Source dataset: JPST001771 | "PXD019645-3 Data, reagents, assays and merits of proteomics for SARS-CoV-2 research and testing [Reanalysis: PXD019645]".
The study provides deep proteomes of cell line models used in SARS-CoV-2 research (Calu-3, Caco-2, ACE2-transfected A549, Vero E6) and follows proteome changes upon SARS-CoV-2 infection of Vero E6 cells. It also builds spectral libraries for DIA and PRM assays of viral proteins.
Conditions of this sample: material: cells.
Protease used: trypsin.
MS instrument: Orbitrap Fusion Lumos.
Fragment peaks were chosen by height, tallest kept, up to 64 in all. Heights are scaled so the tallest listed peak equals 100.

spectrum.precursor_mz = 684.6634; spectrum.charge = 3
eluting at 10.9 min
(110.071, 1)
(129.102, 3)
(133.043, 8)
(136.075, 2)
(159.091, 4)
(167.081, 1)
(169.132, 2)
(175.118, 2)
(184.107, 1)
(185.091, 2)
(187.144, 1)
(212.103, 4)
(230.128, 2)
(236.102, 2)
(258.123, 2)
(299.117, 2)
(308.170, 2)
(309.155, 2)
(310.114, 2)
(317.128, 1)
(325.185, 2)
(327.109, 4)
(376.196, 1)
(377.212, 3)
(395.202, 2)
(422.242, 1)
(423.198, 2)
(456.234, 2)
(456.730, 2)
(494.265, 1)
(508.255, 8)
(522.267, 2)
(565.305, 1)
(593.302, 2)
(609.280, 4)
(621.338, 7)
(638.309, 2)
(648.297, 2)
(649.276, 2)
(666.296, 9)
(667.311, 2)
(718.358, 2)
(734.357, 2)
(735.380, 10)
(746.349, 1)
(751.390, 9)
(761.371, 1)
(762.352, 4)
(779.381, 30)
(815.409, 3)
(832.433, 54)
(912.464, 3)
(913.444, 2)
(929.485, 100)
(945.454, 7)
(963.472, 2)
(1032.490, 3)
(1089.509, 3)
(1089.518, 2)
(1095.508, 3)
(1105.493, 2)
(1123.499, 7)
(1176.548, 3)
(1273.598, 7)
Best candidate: WAVDHGIPSC[Carbamidomethyl]PPNIMTTR (prob. 0.99)
PTMs: carbamidomethylation on C10
Calculated mass: 2050.9717 Da
Intensity explained: 86%
Bond coverage: 13 of 17
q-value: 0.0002
Marked peaks:
- Imm-H, 110.071
- Imm-C(cam), 133.043
- Imm-W, 159.091
- internal PS-H2O, 167.081
- y1, 175.118
- internal PN-CO, 184.107
- internal PS, 185.091
- internal PN, 212.103
- a2, 230.128
- b2, 258.123
- internal HGI, 308.170
- internal PPN, 309.155
- internal DHG, 310.114
- internal PNI, 325.185
- y3, 377.212
- internal PPNI, 422.242
- internal AVDH, 423.198
- y8-NH3²⁺, 456.730
- y4, 508.255
- b5, 609.280
- y5, 621.338
- b6, 666.296
- y6-NH3, 718.358
- y6, 735.380
- a7, 751.390
- b7-H2O, 761.371
- b7, 779.381
- y7-NH3, 815.409
- y7, 832.433
- y8-NH3, 912.464
- y8, 929.485
- b9-H2O, 945.454
- b9, 963.472
- y9, 1089.518
- a10, 1095.508
- b10-H2O, 1105.493
- b10, 1123.499
- y10, 1176.548
- y11, 1273.598